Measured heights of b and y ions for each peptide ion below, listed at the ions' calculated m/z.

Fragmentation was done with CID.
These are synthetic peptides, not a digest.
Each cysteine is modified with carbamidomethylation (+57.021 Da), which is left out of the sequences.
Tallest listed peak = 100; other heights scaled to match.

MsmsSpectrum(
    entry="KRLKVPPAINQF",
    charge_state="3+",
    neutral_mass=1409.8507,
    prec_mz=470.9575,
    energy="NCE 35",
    mz_array=np.array([623.393,502.342,559.364,166.086,410.282,445.800,313.229,625.451,408.188,294.145,641.885,361.755,398.287,689.362,592.309,526.382,563.835,521.272,507.293,786.414,263.695,285.203,722.504,885.483,1117.720,143.105,819.556,1126.662]),
    intensity_array=np.array([100,35,34,14,14,8,3,3,3,2,2,2,1,1,1,1,1,1,1,1,1,1,1,1,1,1,1,1]),
    annotation=["b11++","b9++","b10++","y1","b7++","b8++","b5++","b5","y3","y2","y11++","b6++","b3","y6","y5","b4","y10++","y4","y9++","y7","b4++","b2","b6","y8","b10","b2++","b7","y10"]
)

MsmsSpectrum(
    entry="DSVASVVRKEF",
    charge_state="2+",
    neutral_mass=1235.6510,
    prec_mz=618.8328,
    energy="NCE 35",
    mz_array=np.array([561.319,536.293,864.494,935.531,678.393,468.269,517.803,579.325,942.537,777.462,814.442,432.751,302.135,373.172,423.224,460.204,559.272,295.129,203.066,389.235,1034.599,1071.579,658.341]),
    intensity_array=np.array([100,84,74,60,52,46,39,29,29,27,18,15,13,8,8,5,4,4,3,3,3,2,2]),
    annotation=["y10++","b10++","y7","y8","y5","y8++","y9++","y4","b9","y6","b8","y7++","b3","b4","y3","b5","b6","y2","b2","y6++","y9","b10","b7"]
)

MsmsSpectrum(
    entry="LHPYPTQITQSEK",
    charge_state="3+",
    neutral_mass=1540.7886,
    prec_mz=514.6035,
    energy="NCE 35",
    mz_array=np.array([475.758,705.378,592.294,419.216,251.150,353.193,355.187,646.330,837.425,417.222,491.246,698.349,833.436,709.367,526.282,590.311,363.187,296.650,633.828,304.663,950.509,714.859,276.155,608.319,934.484,147.113,256.137,246.127,348.203,1031.537,182.097,516.272,1051.557,511.266]),
    intensity_array=np.array([100,85,81,53,47,32,31,27,26,22,20,19,16,14,13,13,12,10,8,6,5,4,3,3,1,1,1,1,1,1,1,1,1,1]),
    annotation=["b8++","y6","y5","b7++","b2","y6++","b6++","y11++","b7","y7++","y4","b12++","y7","b6","b9++","b10++","y3","y5++","b11++","b5++","b8","y12++","y2","b5","y8","y1","b4++","y4++","b3","y9","y3++","y9++","b9","b4"]
)